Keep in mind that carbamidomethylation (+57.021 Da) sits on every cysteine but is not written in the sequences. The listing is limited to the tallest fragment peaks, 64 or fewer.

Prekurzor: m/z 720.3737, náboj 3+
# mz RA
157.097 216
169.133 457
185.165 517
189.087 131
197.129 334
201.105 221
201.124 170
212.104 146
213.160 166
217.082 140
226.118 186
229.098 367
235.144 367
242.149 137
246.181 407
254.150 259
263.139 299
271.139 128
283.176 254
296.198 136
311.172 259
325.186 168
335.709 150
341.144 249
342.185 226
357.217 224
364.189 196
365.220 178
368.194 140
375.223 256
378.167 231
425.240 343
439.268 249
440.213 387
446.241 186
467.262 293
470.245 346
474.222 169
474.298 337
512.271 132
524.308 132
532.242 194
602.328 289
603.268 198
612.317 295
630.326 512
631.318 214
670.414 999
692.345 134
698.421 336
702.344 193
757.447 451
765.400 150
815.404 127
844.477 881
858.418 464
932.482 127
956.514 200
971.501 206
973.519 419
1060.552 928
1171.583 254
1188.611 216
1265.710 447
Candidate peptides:
1. GVGGPVYPMLQSESSPVVEVK 99%
Modified residues: none
Chemical formula: C96H155N23O31S
Precursor error: +0.6 ppm
Explained intensity: 69%
Bonds covered: 14 of 20
Source protein: Pregnancy zone protein-like (LOC103669182, A0A8M1H324)
Protein positions: 710-730
Precursor neutral mass: 2158.099 Da
Order taken from the database: G1-V2, P8-M9, P16-V18, V20-K21
Annotation: y_2+ +VK = 246.181; y_3+ +E = 375.223; y_6+ +PVV = 670.414; y_6++ = 335.709; y_7+ +S = 757.447; y_8+ +S = 844.477; y_9+ +E = 973.519; y_10+ +S = 1060.552; y_11+ +Q = 1188.611; y_14++ +PML = 765.400; b_2+ +GV = 157.097; b_4+ +GG = 271.139; b_5+ +P = 368.194; b_6+ +V = 467.262; b_7+ +Y = 630.326; b_9+ +PM = 858.418; b_10+ +L = 971.501; y_3-H2O+ = 357.217; y_11-NH3+ = 1171.583; b_7-H2O+ = 612.317; a_6+ = 439.268; a_7+ = 602.328; internal-PV-CO = 169.133; internal-SE-CO = 189.087; internal-PV = 197.129; internal-PM-CO = 201.105; internal-GGP = 212.104; internal-SE = 217.082; internal-PM = 229.098; internal-VY-CO = 235.144; internal-LQ = 242.149; internal-GPV = 254.150; internal-VY = 263.139; internal-PVV = 296.198; internal-VGGP = 311.172; internal-PML = 342.185; internal-PVVE = 425.240; internal-PMLQ = 470.245; internal-PVVEV = 524.308

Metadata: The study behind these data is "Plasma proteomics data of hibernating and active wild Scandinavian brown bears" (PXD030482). Derived from Ursus arctos arctos. Conditions of this sample: material: blood plasma (EDTA); extract: 50K MWCO filter permeate. Proteolysis: trypsin. Fragmentation was carried out by HCD, with Q Exactive HF as the instrument.